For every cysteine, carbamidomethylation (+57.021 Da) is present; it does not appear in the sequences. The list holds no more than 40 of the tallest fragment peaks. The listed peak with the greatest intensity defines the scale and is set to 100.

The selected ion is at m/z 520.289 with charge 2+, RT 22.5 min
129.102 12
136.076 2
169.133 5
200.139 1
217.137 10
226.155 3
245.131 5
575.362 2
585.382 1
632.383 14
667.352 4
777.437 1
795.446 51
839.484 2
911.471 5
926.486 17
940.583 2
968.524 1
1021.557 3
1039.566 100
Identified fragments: 129.102 [y1-H2O] | 136.076 [imm Y] | 217.137 [a2] | 245.131 [b2] | 575.362 [y5] | 632.383 [y6] | 777.437 [y7-H2O] | 795.446 [y7] | 926.486 [y8] | 1039.566 [precursor]
Leading candidate: LMYGGSKRK
ID confidence: confident, 99%
Modifications: none | Molecular formula: C45H78N14O12S | Calculated mass: 1038.5644 Da | Share of listed intensity explained: 89% | Bonds covered: 4 of 8 | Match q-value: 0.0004 | Source protein: Src-like-adapter (SLA, Q13239) | Protein positions: 256-264 | Protein's organism: Homo sapiens | Measured neutral mass: 1038.563 Da

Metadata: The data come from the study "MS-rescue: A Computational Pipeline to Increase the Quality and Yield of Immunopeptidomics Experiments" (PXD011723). The sample originates from Homo sapiens. Recorded for this sample: strain: Jurkat; material: cells; health: T-cell acute lymphoblastic leukemia; treatment: lysis with Triton X-100; dose: 0.113% (w/v); detergent concentration: high relative to critical micelle concentration; extract: HLA class I immunoprecipitation (W6/32); fraction: pooled odd fractions. No protease was used to prepare these peptides. Instrument for these spectra: Orbitrap Fusion Lumos.